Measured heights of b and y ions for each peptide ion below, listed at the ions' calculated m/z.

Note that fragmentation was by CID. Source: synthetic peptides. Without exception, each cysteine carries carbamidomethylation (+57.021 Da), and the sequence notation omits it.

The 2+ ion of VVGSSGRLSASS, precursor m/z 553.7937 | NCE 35
193.0819 <3.70> "y2+" | 199.1441 <17.59> "b2+" | 256.1656 <2.82> "b3+" |
264.1190 <1.57> "y3+" | 322.1797 <0.08> "b7++" | 339.1825 <0.40> "y7++" |
343.1976 <4.32> "b4+" | 351.1510 <2.74> "y4+" | 378.7218 <0.42> "b8++" |
382.6985 <0.75> "y8++" | 422.2378 <0.84> "b9++" | 426.2145 <1.29> "y9++" |
430.2296 <3.68> "b5+" | 454.7253 <33.23> "y10++" | 457.7563 <5.47> "b10++" |
464.2351 <5.54> "y5+" | 487.2511 <2.82> "b6+" | 501.2724 <23.13> "b11++" |
504.2594 <12.32> "y11++" | 620.3362 <1.91> "y6+" | 643.3522 <7.00> "b7+" |
677.3577 <18.07> "y7+" | 756.4363 <8.21> "b8+" | 764.3897 <17.27> "y8+" |
843.4683 <7.70> "b9+" | 851.4218 <8.04> "y9+" | 908.4432 <100.00> "y10+" |
914.5054 <12.50> "b10+" | 1001.5374 <0.74> "b11+" | 1007.5116 <1.74> "y11+"

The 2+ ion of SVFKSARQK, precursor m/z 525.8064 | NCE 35
147.1128 <0.05> "y1+" | 187.1077 <7.28> "b2+" | 275.1552 <2.48> "b5++" |
275.1714 <2.48> "y2+" | 295.1745 <1.03> "y5++" | 334.1761 <5.39> "b3+" |
359.2219 <13.56> "y6++" | 388.7243 <2.62> "b7++" | 431.2725 <5.91> "y3+" |
432.7561 <96.68> "y7++" | 452.7536 <6.34> "b8++" | 462.2711 <29.91> "b4+" |
482.2903 <6.04> "y8++" | 502.3096 <19.10> "y4+" | 549.3031 <3.81> "b5+" |
589.3416 <100.00> "y5+" | 620.3402 <1.46> "b6+" | 717.4366 <28.22> "y6+" |
776.4413 <7.56> "b7+" | 864.5050 <20.46> "y7+" | 904.4999 <6.06> "b8+" |
963.5734 <0.09> "y8+"

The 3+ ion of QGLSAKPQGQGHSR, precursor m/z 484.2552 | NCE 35
175.1190 <1.68> "y1+" | 186.0873 <6.79> "b2+" | 200.1086 <1.79> "y3++" |
228.6193 <3.63> "y4++" | 262.1510 <4.79> "y2+" | 292.6486 <2.37> "y5++" |
299.1714 <24.60> "b3+" | 321.1593 <9.57> "y6++" | 385.1886 <24.50> "y7++" |
386.2034 <4.69> "b4+" | 399.2099 <8.18> "y3+" | 405.7271 <16.03> "b8++" |
433.7150 <41.04> "y8++" | 434.2378 <41.04> "b9++" | 456.2314 <25.56> "y4+" |
457.2405 <13.26> "b5+" | 497.7625 <76.22> "y9++" | 498.2671 <76.22> "b10++" |
526.7778 <0.85> "b11++" | 533.2811 <75.88> "y10++" | 576.7971 <100.00> "y11++" |
584.2899 <4.02> "y5+" | 585.3355 <3.32> "b6+" | 633.3391 <56.84> "y12++" |
641.3114 <15.83> "y6+" | 661.8499 <17.38> "y13++" | 682.3882 <2.86> "b7+" |
810.4468 <0.62> "b8+" | 866.4227 <3.11> "y8+" | 867.4683 <0.86> "b9+"

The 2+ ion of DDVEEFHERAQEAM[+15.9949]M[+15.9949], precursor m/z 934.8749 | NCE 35
313.0887 <8.49> "y2+" | 330.1296 <5.11> "b3+" | 384.1258 <8.15> "y3+" |
459.1722 <3.18> "b4+" | 499.2075 <0.40> "y8++" | 501.1960 <0.44> "b8++" |
513.1683 <3.90> "y4+" | 567.7369 <2.73> "y9++" | 579.2465 <0.97> "b9++" |
588.2148 <5.34> "b5+" | 614.7651 <2.13> "b10++" | 641.2269 <6.93> "y5+" |
641.2712 <6.93> "y10++" | 678.7944 <6.52> "b11++" | 705.7925 <5.88> "y11++" |
712.2640 <6.41> "y6+" | 735.2832 <4.99> "b6+" | 743.3157 <17.04> "b12++" |
770.3138 <15.45> "y12++" | 778.8342 <45.53> "b13++" | 819.8480 <56.30> "y13++" |
852.3519 <100.00> "b14++" | 868.3652 <22.00> "y7+" | 872.3421 <20.10> "b7+" |
877.3615 <28.56> "y14++"

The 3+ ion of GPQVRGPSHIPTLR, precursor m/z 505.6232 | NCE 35
155.0815 <0.71> "b2+" | 175.1190 <0.99> "y1+" | 195.1290 <0.38> "y3++" |
243.6554 <1.81> "y4++" | 269.6584 <0.34> "b5++" | 283.1401 <0.65> "b3+" |
288.2030 <0.87> "y2+" | 298.1692 <0.27> "b6++" | 300.1974 <0.95> "y5++" |
346.6956 <0.28> "b7++" | 368.7269 <1.99> "y6++" | 382.2085 <0.78> "b4+" |
389.2507 <1.60> "y3+" | 390.2116 <0.99> "b8++" | 412.2429 <0.38> "y7++" |
458.7410 <63.92> "b9++" | 460.7693 <1.19> "y8++" | 486.3035 <100.00> "y4+" |
489.2800 <1.94> "y9++" | 515.2831 <31.62> "b10++" | 538.3096 <1.56> "b5+" |
563.8094 <0.57> "b11++" | 567.3306 <3.73> "y10++" | 595.3311 <1.24> "b6+" |
599.3875 <9.99> "y5+" | 614.3333 <1.09> "b12++" | 616.8647 <5.34> "y11++" |
670.8753 <1.35> "b13++" | 680.8940 <7.40> "y12++" | 692.3839 <1.27> "b7+" |
729.4204 <0.47> "y13++" | 736.4464 <1.05> "y6+" | 779.4158 <3.56> "b8+" |
823.4785 <0.47> "y7+" | 916.4748 <4.49> "b9+" | 920.5312 <0.07> "y8+" |
977.5527 <0.15> "y9+" | 1029.5588 <0.78> "b10+"

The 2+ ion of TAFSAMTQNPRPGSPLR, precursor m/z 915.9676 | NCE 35
288.2030 <4.56> "y2+" | 320.1605 <1.21> "b3+" | 385.2558 <11.61> "y3+" |
407.1925 <2.84> "b4+" | 440.2616 <4.48> "y8++" | 472.2878 <9.14> "y4+" |
478.2296 <5.73> "b5+" | 497.2831 <6.15> "y9++" | 529.3093 <6.45> "y5+" |
561.3123 <7.03> "y10++" | 603.2902 <0.95> "b11++" | 609.2701 <10.03> "b6+" |
611.8362 <8.33> "y11++" | 626.3621 <96.83> "y6+" | 677.3564 <9.29> "y12++" |
680.3273 <7.95> "b13++" | 710.3178 <5.95> "b7+" | 712.8750 <7.07> "y13++" |
756.3910 <12.20> "y14++" | 772.3698 <2.29> "b15++" | 782.4631 <7.10> "y7+" |
829.9252 <22.35> "y15++" | 838.3763 <11.69> "b8+" | 865.4438 <11.43> "y16++" |
879.5159 <51.32> "y8+" | 952.4193 <7.01> "b9+" | 993.5588 <6.89> "y9+" |
1049.4720 <2.12> "b10+" | 1121.6174 <4.66> "y10+" | 1205.5731 <100.00> "b11+" |
1222.6650 <4.52> "y11+" | 1302.6260 <4.33> "b12+" | 1353.7056 <3.17> "y12+" |
1359.6473 <5.76> "b13+" | 1424.7427 <2.11> "y13+" | 1446.6794 <9.87> "b14+" |
1511.7748 <1.18> "y14+" | 1543.7322 <2.13> "b15+" | 1656.8163 <23.52> "b16+" |
1658.8431 <0.49> "y15+"